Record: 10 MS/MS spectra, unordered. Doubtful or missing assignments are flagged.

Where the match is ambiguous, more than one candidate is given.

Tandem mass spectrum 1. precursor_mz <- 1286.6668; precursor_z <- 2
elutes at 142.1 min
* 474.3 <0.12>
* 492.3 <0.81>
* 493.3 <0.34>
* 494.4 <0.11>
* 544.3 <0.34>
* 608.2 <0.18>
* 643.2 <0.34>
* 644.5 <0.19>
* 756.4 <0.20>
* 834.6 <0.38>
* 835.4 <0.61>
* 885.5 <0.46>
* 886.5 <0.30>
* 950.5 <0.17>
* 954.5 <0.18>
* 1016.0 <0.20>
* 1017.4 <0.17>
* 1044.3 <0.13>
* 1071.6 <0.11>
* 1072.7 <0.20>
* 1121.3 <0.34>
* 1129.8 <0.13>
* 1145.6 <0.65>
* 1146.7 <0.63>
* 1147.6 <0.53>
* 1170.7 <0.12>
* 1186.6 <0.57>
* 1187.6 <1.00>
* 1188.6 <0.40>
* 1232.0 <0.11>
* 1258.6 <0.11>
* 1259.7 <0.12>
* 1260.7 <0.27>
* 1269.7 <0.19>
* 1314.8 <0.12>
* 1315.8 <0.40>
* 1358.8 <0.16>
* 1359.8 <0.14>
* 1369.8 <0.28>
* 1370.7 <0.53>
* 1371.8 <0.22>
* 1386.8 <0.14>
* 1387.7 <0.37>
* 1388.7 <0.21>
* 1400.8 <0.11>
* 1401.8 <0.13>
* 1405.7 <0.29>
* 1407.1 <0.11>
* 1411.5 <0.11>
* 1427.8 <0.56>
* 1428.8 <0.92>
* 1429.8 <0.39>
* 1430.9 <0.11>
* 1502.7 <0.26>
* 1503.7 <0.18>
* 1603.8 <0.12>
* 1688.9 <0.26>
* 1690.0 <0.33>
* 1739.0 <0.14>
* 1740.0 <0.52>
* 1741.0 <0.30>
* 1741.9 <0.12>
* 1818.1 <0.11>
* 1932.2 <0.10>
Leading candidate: [+229.1629]-NEAVLEWDQLPVDVQN[+0.9840]GFIR (confidence 95%)
Annotation:
y4	492.3
y10	1145.6
b8	1186.6
b10	1427.8
b6	885.5
y7	834.6
y4 isotope	493.3
b3	544.3
b6 isotope	886.5
y12-NH3	1369.8
b5	756.4
b13	1739.0
y12	1386.8
b9	1314.8
y4-H2O	474.3
b7	1071.6
y11	1258.6

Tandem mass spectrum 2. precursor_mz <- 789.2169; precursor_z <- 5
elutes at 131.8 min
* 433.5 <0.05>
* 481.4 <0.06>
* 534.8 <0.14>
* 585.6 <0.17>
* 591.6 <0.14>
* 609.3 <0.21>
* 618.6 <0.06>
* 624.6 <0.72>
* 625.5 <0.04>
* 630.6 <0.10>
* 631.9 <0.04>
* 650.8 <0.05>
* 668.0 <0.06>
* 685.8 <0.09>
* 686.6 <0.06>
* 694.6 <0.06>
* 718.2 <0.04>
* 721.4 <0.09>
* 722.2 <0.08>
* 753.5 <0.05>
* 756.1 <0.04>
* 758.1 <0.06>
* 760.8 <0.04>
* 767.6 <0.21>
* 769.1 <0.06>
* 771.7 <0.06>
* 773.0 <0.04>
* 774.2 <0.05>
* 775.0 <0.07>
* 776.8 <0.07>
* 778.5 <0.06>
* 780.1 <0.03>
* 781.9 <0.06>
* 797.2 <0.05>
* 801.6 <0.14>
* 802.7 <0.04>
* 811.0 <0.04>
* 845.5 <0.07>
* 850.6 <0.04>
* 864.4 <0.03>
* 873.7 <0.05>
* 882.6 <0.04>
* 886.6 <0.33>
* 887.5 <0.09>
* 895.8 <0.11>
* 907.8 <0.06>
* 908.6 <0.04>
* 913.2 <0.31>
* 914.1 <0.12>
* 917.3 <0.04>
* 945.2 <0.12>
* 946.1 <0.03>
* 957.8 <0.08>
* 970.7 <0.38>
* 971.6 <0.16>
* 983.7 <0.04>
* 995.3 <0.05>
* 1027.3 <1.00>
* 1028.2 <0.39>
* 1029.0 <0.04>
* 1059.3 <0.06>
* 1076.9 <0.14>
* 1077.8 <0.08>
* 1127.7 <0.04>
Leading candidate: [+229.1629]-LYLVRPEQAAAC[+57.0215]STVLDPNVLVTC[+57.0215]NRPEQEIR as its M+1 isotope (confidence 85%)
Annotation:
y17(2+)	1027.3
y16(2+)	970.7
y15(2+)	913.2
b12(2+)	801.6
y18(2+)	1076.9
b15(2+)	945.2
b14(2+)	895.8
b10(2+)	685.8
b11(2+)	721.4

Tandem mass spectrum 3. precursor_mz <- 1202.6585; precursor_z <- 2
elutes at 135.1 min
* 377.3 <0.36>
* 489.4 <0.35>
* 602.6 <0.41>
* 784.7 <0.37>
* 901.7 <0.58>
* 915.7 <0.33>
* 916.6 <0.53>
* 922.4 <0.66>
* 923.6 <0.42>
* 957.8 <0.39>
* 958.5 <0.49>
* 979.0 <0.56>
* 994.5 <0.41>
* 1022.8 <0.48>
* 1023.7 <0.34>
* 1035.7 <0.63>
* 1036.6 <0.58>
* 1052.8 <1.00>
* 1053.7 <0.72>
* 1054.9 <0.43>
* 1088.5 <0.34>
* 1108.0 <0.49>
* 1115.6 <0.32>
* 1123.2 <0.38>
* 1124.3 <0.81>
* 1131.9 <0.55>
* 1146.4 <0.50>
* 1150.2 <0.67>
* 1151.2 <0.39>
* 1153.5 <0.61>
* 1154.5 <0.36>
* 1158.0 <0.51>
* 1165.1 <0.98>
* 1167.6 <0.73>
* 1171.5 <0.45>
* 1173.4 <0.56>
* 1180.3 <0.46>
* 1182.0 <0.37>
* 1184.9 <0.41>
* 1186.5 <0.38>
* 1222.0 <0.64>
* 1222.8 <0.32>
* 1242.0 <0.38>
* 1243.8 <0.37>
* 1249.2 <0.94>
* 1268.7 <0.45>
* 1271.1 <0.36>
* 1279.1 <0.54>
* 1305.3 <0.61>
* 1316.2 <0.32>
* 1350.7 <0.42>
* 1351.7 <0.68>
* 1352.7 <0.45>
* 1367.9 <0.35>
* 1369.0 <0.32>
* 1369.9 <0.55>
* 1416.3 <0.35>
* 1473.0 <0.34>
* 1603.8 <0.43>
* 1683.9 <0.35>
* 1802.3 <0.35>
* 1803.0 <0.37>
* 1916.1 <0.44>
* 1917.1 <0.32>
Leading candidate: [+229.1629]-WGTFSNLWEHNQAIIK[+229.1629] as its M+2 isotope (confidence 95%)
Annotation:
y7	1052.8
y7 isotope	1053.7
b6	922.4
b7	1035.7
b9	1350.7
b6 isotope	923.6
y15(2+)	994.5
y3	602.6
y8	1182.0
y2	489.4
y9	1367.9
y6	915.7
y9 isotope	1369.0

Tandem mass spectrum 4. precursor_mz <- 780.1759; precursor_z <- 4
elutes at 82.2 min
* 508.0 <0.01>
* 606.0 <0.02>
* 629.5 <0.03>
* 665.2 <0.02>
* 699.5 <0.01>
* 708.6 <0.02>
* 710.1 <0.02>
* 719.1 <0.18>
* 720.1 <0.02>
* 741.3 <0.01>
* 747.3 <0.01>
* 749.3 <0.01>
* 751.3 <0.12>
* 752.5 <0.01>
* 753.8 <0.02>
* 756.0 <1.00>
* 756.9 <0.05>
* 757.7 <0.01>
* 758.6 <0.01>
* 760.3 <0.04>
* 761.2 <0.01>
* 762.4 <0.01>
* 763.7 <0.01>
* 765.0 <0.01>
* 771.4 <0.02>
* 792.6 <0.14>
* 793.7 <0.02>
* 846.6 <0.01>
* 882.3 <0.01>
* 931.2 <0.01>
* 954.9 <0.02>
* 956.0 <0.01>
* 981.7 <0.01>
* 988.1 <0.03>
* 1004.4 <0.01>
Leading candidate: [+229.1629]-K[+229.1629]LGAGEGGEASVS[+79.9663]PEK[+229.1629]TSTTSK[+229.1629] (confidence 60%); [+229.1629]-K[+229.1629]LGAGEGGEAS[+79.9663]VSPEK[+229.1629]TSTTSK[+229.1629] (confidence 35%)
Same sequence; the site is what is uncertain.
Annotation under the best match:
precursor-H3PO4(4+)	756.0
y9(2+)	719.1
b13-H3PO4(2+)	792.6
b9(2+)	629.5
b11(2+)	708.6

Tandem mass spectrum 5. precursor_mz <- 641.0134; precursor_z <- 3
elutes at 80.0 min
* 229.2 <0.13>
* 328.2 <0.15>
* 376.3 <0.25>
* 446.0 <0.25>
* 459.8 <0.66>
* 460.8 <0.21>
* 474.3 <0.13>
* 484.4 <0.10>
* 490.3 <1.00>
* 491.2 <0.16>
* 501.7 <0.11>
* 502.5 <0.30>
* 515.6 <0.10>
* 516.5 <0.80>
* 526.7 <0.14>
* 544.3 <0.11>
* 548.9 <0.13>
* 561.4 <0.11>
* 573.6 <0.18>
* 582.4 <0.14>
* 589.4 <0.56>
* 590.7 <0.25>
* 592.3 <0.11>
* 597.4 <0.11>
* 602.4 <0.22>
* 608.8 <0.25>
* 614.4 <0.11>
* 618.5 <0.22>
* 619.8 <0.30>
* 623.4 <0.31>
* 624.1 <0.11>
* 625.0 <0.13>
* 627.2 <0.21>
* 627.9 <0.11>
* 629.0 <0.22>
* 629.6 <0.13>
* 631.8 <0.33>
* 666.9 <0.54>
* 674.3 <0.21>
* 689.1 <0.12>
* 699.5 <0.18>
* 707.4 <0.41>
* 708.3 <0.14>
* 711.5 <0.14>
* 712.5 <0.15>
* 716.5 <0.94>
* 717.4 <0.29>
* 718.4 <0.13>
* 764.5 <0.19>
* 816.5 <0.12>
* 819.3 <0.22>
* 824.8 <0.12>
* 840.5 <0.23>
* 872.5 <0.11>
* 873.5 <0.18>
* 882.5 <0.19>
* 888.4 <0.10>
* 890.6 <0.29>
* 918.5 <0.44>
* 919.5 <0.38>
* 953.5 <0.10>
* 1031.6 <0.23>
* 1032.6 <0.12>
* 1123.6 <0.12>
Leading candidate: [+229.1629]-SQESSAVLN[+0.9840]GEVNK[+229.1629] (confidence 95%)
Annotation:
y2	490.3
b12(2+)	716.5
b8(2+)	516.5
b7(2+)	459.8
y3	589.4
b11(2+)	666.9
b7	918.5
b12-H2O(2+)	707.4
y7(2+)	502.5
y6	890.6
y1	376.3
b8	1031.6
b6	819.3
b10(2+)	602.4
y11(2+)	674.3
b13-H2O(2+)	764.5
y2 isotope	491.2
y4	718.4
b8 isotope	1032.6
y6-H2O	872.5

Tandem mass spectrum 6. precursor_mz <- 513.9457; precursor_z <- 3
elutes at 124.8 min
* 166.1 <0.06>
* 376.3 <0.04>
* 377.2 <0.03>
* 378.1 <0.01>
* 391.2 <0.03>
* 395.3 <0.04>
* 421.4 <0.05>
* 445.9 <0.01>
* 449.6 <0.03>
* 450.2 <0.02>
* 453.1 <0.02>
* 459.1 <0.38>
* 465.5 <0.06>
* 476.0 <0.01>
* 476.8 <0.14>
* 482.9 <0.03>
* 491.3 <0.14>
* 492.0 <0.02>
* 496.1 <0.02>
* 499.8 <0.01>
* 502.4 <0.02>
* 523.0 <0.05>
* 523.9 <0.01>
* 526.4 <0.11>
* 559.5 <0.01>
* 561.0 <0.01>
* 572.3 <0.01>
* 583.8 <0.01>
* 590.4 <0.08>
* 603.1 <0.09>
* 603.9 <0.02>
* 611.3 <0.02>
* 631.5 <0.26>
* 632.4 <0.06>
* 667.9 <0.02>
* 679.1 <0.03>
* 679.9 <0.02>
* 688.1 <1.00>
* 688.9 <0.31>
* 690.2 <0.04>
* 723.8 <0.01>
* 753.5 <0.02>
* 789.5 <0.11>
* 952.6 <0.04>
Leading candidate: [+229.1629]-NN[+0.9840]LK[+229.1629]DC[+57.0215]GLF (confidence 55%); [+229.1629]-N[+0.9840]NLK[+229.1629]DC[+57.0215]GLF (confidence 40%)
Same sequence; the site is what is uncertain.
Annotation under the best match:
b8(2+)	688.1
b2	459.1
b7(2+)	631.5
b6(2+)	603.1
y1	166.1
b4(2+)	465.5
b5(2+)	523.0
y5	611.3

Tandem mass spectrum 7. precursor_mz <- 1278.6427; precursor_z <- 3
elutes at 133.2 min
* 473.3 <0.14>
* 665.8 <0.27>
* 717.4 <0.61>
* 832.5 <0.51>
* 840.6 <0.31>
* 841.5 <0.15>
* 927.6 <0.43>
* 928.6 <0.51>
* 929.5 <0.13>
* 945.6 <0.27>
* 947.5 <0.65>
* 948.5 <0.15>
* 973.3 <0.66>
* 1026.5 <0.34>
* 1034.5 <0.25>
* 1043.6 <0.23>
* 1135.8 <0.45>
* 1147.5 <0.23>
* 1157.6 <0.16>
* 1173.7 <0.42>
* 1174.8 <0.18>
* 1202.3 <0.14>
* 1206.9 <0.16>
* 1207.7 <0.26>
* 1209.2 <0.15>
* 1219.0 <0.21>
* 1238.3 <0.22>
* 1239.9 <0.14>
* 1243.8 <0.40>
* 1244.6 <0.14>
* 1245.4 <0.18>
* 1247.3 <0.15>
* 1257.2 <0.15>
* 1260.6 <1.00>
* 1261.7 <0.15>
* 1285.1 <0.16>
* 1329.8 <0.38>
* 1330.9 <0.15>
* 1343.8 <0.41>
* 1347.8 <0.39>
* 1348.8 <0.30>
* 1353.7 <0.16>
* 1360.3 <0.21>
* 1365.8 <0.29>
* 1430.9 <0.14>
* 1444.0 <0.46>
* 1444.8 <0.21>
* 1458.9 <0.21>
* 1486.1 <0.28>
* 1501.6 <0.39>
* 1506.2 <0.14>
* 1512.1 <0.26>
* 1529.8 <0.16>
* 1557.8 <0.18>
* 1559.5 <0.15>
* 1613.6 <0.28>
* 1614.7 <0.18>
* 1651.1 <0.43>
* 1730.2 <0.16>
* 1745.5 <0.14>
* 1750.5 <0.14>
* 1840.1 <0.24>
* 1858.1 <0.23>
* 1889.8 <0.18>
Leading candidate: [+229.1629]-ESSPSDDSIISPLSEDSQAEAEGVFVSPNK[+229.1629]PR as its M+1 isotope (confidence 99%)
Annotation:
b10	1260.6
y16(2+)	973.3
b7	947.5
b5	717.4
b6	832.5
y25(2+)	1444.0
y6	927.6
y29(2+)	1651.1
y8	1173.7
y23(2+)	1343.8
y21(2+)	1243.8
b11	1347.8
y26(2+)	1501.6
y10	1329.8
y7	1026.5
y5	840.6
b11 isotope	1348.8
b8	1034.5
y15-H2O	1840.1
y15	1858.1
b9	1147.5
b18-H2O(2+)	1043.6
y11	1458.9
b13	1557.8
y8 isotope	1174.8
y12 or a13	1529.8
b7 isotope	948.5
y5 isotope	841.5
b10 isotope	1261.7

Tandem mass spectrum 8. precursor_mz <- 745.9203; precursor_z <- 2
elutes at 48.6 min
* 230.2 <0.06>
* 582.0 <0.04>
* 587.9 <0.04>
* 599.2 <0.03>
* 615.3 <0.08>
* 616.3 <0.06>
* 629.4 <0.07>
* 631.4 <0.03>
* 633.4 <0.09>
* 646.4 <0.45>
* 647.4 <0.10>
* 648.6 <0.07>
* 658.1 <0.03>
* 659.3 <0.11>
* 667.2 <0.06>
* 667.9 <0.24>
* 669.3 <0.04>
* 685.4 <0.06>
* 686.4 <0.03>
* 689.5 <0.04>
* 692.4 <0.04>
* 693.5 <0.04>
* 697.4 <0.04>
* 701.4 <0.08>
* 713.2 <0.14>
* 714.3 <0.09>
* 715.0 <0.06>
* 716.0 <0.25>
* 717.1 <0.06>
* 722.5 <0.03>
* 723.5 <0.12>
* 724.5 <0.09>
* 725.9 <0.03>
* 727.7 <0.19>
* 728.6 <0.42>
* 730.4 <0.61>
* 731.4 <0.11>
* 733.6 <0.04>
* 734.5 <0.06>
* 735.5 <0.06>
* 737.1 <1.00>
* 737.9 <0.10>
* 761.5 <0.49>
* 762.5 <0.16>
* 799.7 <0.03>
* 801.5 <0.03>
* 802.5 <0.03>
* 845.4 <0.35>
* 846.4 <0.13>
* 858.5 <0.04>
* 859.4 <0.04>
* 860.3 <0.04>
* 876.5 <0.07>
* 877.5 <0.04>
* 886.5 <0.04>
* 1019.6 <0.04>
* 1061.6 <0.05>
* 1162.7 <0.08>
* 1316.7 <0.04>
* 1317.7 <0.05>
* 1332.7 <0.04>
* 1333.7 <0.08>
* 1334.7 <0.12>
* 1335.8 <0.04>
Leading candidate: [+229.1629]-VTANN[+0.9840]DK[+229.1629]NR (confidence 99%)
Annotation:
precursor-H2O(2+)	737.1
b5	730.4
y4	761.5
y3	646.4
b6	845.4
y4 isotope	762.5
b6 isotope	846.4
b5 isotope	731.4
y3 isotope	647.4
y8	1162.7
b4	615.3
y5	876.5
y3-NH3	629.4
y7	1061.6
y5-NH3	859.4
y5 isotope	877.5
b8	1316.7
y5-H2O	858.5
y8(2+)	582.0

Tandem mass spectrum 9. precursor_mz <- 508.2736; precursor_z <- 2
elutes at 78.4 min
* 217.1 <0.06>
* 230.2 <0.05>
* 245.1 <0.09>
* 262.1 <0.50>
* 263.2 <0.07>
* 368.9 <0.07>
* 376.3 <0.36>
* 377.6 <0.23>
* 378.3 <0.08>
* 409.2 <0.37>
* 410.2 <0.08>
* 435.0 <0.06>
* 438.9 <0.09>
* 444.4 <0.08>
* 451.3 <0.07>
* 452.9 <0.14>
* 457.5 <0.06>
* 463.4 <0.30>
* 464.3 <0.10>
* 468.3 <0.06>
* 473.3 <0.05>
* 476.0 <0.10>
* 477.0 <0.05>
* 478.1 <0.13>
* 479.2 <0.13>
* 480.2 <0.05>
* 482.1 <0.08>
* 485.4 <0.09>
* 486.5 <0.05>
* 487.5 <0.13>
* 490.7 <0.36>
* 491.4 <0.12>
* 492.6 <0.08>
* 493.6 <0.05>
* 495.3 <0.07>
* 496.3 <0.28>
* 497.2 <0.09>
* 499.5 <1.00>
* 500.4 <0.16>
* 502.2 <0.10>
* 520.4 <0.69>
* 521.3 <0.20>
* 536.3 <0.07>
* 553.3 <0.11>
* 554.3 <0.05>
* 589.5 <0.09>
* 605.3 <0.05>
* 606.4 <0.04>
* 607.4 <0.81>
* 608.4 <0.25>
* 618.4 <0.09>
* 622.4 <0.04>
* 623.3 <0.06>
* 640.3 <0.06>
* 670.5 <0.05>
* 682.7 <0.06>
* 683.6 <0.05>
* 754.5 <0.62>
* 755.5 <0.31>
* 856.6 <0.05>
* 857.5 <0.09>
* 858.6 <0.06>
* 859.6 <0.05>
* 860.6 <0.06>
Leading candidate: FNFSGSK[+229.1629] (confidence 99%)
Annotation:
precursor-H2O(2+)	499.5
y4	607.4
y3	520.4
y5	754.5
b2	262.1
b3	409.2
y1	376.3
y5 isotope	755.5
y2	463.4
b4	496.3
y4 isotope	608.4
y3 isotope	521.3
b5	553.3
y2 isotope	464.3
b4 isotope	497.2
b2-NH3	245.1
b3 isotope	410.2
b5-NH3	536.3
b6-NH3	623.3
b6	640.3
a4	468.3
b5 isotope	554.3
b6-H2O	622.4

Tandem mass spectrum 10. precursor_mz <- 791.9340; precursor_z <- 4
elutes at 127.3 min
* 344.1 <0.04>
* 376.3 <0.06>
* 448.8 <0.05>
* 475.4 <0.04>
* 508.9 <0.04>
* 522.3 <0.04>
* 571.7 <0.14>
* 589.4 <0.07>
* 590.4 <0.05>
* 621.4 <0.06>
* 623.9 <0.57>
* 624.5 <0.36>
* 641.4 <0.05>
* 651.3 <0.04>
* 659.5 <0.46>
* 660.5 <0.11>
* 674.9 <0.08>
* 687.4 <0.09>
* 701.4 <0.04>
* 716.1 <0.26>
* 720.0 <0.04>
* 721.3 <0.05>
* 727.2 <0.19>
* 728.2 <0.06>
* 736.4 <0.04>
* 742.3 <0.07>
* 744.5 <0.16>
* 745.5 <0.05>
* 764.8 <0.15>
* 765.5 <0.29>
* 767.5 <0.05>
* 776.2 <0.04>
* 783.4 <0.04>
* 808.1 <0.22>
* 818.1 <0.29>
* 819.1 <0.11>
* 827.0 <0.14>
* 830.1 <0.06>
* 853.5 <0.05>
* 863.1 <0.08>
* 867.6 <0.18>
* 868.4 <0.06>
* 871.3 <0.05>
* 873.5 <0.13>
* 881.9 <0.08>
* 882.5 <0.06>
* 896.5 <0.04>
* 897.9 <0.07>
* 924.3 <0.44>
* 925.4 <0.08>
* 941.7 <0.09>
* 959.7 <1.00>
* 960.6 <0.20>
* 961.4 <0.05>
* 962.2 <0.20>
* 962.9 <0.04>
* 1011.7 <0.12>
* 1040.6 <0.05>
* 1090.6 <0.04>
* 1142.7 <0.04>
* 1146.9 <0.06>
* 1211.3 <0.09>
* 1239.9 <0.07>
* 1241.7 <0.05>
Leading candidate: [+229.1629]-HESAEIFVVC[+57.0215]QGFLAPDK[+229.1629]VDSK[+229.1629] as its M+1 isotope (confidence 99%)
Annotation:
b15(2+)	959.7
y7(2+)	623.9
y8(2+)	659.5
b14(2+)	924.3
b11(2+) or b5-H2O	765.5
y11(2+)	818.1
y9(2+)	716.1
y13(2+)	962.2
b13(2+)	867.6
b8(2+)	571.7
y14(2+)	1011.7
b19(3+)	863.1
b9(2+)	621.4
y1	376.3
b9	1241.7
b6(2+)	448.8
b10(2+)	701.4
b5	783.4
b6	896.5
b8	1142.7
b7(2+)	522.3

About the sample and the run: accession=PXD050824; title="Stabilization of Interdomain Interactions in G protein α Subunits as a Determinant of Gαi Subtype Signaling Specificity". Material from Homo sapiens was analysed. Proximity-labeling proteomics compared the interaction partners of the closely related G protein subunits Gαi1 and Gαi2 to explain why Gαi1 engages targets such as PDZ-RhoGEF more strongly. Labeled proteins were digested on bead, multiplexed with TMT 11-plex and fractionated, so each run mixes all conditions. Proteins were subjected to digestion with trypsin. Setup: Orbitrap Fusion, CID. Fragment tolerance: 0.5 m/z.